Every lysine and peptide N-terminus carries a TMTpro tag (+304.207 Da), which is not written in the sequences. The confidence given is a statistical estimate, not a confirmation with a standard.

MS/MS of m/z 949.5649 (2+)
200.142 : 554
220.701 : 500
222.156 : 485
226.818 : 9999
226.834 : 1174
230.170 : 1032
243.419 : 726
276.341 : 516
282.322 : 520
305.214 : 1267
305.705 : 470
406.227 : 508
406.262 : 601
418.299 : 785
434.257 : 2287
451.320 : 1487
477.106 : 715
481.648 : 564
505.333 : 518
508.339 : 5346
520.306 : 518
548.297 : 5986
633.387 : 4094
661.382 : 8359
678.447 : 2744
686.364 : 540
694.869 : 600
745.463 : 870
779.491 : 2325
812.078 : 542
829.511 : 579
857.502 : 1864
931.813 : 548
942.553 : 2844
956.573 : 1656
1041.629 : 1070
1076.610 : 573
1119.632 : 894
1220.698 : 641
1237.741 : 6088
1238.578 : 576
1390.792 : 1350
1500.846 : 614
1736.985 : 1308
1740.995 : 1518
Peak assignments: y1 = 451.320, y2 = 508.339, y4 = 678.447, y5 = 779.491, y6 = 942.553, y7 = 1041.629, y9 = 1237.741, b1 = 434.257, b2 = 548.297, b3 = 661.382, b5 = 857.502, b6 = 956.573, b7 = 1119.632, b8 = 1220.698, b10 = 1390.792, a1 = 406.262, a2 = 520.306, a3 = 633.387, a5 = 829.511, cleaved tag = 305.214
Potential peptides:
- ENIPVVYTGIGK (almost certain, 99%)
Mods: only the fixed ones
Monoisotopic mass: 1897.1170 Da
Intensity explained: 66%
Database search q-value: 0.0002
From protein: Putative MTA/SAH nucleosidase (Bd0846, Q6MPK6)
Position in protein: 18-29
Measured neutral mass: 1897.115 Da

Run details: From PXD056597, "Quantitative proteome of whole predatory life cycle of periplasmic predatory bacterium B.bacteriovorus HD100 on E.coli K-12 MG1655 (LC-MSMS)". Material from Bdellovibrio bacteriovorus HD100 was analysed. Protease: trypsin. Acquisition instrument: Orbitrap Fusion Lumos.